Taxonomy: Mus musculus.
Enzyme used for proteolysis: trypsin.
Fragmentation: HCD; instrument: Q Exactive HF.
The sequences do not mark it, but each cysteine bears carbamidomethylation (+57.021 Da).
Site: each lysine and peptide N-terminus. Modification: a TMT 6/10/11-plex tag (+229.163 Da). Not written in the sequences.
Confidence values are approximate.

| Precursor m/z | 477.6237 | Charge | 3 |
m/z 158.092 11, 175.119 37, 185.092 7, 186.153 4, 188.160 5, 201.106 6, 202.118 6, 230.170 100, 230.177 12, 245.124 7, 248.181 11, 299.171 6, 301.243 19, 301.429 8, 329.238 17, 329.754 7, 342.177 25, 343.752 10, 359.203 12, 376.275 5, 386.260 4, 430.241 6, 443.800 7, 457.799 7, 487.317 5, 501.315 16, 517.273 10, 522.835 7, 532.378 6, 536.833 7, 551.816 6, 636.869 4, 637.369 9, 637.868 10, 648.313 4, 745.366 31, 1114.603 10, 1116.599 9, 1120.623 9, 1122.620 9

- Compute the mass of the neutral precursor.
  Applying (m/z − 1.00728) × 3 yields 1429.849 Da.

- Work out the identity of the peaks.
  175.12: y1+ +R; 359.20: y3+ +PS; 430.24: y4+ +A; 517.27: y5+ +S; 648.31: y6+ +M; 745.37: y7+ +P; 551.82: y8++ +K; 329.24: b1+ +V; 343.75: b2++ +K; 457.80: b4++ +PM; 501.32: b5++ +S; 536.83: b6++ +A; 158.09: y1-NH3+; 245.12: y2-NH3+; 342.18: y3-NH3+; 301.24: a1+; 185.09: internal PS; 230.17: cleaved tag

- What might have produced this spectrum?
  * VKPMSAPSR [firm]